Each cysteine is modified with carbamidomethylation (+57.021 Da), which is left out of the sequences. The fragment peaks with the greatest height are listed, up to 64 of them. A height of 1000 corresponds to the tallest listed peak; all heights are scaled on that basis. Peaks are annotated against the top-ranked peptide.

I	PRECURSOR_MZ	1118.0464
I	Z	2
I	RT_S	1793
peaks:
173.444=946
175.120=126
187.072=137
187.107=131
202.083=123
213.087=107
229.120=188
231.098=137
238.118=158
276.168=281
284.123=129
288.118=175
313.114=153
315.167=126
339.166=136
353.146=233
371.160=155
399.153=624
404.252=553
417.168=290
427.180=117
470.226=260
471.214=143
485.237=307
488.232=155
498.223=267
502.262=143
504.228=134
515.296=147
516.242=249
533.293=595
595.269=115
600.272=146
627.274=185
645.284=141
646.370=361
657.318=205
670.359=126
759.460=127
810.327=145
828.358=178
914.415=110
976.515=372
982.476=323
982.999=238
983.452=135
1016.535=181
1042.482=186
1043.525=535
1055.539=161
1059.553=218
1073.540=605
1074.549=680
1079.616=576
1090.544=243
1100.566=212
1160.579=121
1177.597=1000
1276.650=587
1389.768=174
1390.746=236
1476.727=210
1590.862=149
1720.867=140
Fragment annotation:
- y4, 404.252
- y5 +E, 533.293
- y6 +I, 646.370
- y7 +I, 759.460
- y9 +GC, 976.515
- y10 +N, 1090.544
- y11 +S, 1177.597
- y12 +V, 1276.650
- y13 +L, 1389.768
- b2 +ET, 231.098
- b4 +AD, 417.168
- b6 +VE, 645.284
- y10-NH3, 1073.540
- y11-NH3, 1160.579
- b2-H2O, 213.087
- b3-H2O, 284.123
- b4-H2O, 399.153
- b5-H2O, 498.223
- b6-H2O, 627.274
- internal-AD, 187.072
- internal-VS, 187.107
- internal-NS, 202.083
- internal-VE, 229.120
- internal-TAD, 288.118
- internal-NSL, 315.167
- y10-NH3 isotope, 1074.549
Best hit: ETADVENSLVSNGCIIEGTVK (confident)
Modifications: only the fixed ones
Formula: C92H155N25O37S
Precursor mass error: +2.1 ppm
Share of listed intensity explained: 49%
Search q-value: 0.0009
Source protein: Glucose-1-phosphate adenylyltransferase, GlgD subunit (glgD, D5RDM0)
Position in protein: 286-306
Taxon: Fusobacterium nucleatum
Measured neutral mass: 2234.078 Da
Residues whose order the peaks leave open: E1-T2, A3-D4, V5-E6, N7-S8, G13-C14, G18-K21

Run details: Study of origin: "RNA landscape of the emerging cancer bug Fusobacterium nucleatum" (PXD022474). Sampled organism(s): Fusobacterium nucleatum subsp. nucleatum ATCC 23726. Experimental condition: strain: ATCC 23726. Protease for the digest: trypsin. Tandem mass spectra were obtained on Orbitrap Fusion by means of HCD fragmentation.